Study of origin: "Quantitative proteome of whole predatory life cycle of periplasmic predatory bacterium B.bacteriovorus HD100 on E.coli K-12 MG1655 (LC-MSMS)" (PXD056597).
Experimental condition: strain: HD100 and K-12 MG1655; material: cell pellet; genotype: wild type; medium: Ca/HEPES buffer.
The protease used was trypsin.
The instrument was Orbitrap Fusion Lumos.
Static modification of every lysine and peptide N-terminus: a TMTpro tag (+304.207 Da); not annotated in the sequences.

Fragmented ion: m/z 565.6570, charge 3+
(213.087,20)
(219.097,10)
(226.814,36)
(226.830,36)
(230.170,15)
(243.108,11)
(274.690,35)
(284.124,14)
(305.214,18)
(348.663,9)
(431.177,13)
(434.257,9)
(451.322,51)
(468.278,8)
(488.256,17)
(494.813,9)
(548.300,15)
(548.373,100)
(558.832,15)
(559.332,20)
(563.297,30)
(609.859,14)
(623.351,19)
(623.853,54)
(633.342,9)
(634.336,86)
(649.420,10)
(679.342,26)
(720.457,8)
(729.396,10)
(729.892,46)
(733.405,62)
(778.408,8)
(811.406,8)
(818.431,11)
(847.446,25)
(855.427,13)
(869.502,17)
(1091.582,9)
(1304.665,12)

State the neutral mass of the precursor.
The calculation (m/z − 1.00728) × 3 returns 1693.949 Da.

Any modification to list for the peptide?
No, there is none to report.

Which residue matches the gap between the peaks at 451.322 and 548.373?
gap=97.051; residue=proline (P); residue mass=97.053

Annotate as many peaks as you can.
451.322 [y1+ +K] | 548.373 [y2+ +P] | 274.690 [y2++] | 649.420 [y3+ +T] | 720.457 [y4+ +A] | 434.257 [b1+ +E] | 563.297 [b2+ +E] | 634.336 [b3+ +A] | 733.405 [b4+ +V] | 847.446 [b5+ +N] | 243.108 [int. NQ] | 305.214 [cleaved tag]

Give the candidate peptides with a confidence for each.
{"EEAVNQATPK": "secure, 99%"}